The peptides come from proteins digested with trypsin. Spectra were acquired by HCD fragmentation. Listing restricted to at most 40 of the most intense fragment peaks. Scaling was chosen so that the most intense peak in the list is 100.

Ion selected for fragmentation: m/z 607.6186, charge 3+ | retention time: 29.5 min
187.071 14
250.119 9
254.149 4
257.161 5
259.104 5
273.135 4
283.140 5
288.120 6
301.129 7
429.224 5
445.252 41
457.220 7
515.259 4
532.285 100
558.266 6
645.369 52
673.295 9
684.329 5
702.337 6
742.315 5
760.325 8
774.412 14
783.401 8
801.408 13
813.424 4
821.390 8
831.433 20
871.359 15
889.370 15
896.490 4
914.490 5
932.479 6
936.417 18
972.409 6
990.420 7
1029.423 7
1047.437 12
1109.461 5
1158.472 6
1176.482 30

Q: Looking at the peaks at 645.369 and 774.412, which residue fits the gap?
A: The match is glutamate (E): gap 129.043, residue mass 129.043.

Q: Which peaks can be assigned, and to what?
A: y4 445.252, y5 +S 532.285, y6 +L 645.369, y7 +E 774.412, y8 +G 831.433, y9 +T 932.479, b4 457.220, b5 +T 558.266, b6 +D 673.295, b7 +S 760.325, b8 +E 889.370, b9 +T 990.420, b10 +G 1047.437, b11 +E 1176.482, y2-17 257.161, y5-17 515.259, y8-18 813.424, b7-18 742.315, b8-18 871.359, b9-18 972.409, b10-18 1029.423, b11-18 1158.472, a4 429.224, internal-GE 187.071, internal-SGN 259.104, internal-YH-28 273.135, internal-ETG 288.120, internal-YH 301.129

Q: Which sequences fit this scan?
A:
1) GVYHTDSETGELSGNVR [0.99]

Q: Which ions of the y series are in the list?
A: y4, y5, y6, y7, y8 and y9.

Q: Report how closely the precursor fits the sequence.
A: With a calculated m/z of 607.6185, the error comes to +0.2 ppm.